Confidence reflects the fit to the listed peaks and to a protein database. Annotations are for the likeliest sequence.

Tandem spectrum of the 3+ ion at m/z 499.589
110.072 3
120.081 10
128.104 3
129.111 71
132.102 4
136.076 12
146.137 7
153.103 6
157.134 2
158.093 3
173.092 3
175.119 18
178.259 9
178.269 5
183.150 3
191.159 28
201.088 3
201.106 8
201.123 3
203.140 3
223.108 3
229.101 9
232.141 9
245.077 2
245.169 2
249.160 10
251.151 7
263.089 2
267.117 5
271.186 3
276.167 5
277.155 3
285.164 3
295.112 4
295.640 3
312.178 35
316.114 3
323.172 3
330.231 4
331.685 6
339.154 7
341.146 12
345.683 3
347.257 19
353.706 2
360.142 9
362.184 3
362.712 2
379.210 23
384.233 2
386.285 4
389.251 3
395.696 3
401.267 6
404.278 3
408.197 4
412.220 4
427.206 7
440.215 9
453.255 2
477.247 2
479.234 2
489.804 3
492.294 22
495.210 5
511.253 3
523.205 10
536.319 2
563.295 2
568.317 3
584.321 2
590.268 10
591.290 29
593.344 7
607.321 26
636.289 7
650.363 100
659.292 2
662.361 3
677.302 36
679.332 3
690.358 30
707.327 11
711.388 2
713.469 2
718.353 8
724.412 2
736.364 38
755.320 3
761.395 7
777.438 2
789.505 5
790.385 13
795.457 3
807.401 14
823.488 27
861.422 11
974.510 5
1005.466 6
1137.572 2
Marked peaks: 175.12 -> y1+ +R; 232.14 -> y2+ +G; 379.21 -> y3+ +F; 492.29 -> y4+ +L; 607.32 -> y5+ +D; 736.36 -> y6+ +E; 807.40 -> y7+ +A; 251.15 -> b2+ +LH; 477.25 -> b4+ +PE; 591.29 -> b5+ +N; 690.36 -> b6+ +V; 345.68 -> b6++; 761.40 -> b7+ +A; 1005.47 -> b9+ +ED; 158.09 -> y1-NH3+; 362.18 -> y3-NH3+; 718.35 -> y6-H2O+; 563.30 -> a5+; 662.36 -> a6+; 316.11 -> int AED; 341.15 -> int PEN; 440.22 -> int PENV; 511.25 -> int PENVA; 110.07 -> imm. H; 120.08 -> imm. F
Hits:
#1 LHPENVAEDLFGR (0.99)
Modified residues: none
Formula: C66H101N19O21
Theoretical neutral mass: 1495.7419 Da
Share of listed intensity explained: 32%
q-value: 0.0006

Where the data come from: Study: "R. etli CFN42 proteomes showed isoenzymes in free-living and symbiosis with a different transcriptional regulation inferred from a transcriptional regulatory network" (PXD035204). The sample was sourced from Rhizobium etli CFN 42. Sample details: strain: CFN42; material: free-living cells; setting: free-living culture; time: 6 h growth; medium: minimal medium with ammonium chloride and succinate. Proteins were cut into peptides with trypsin. Instrument: LTQ (fragmentation by HCD).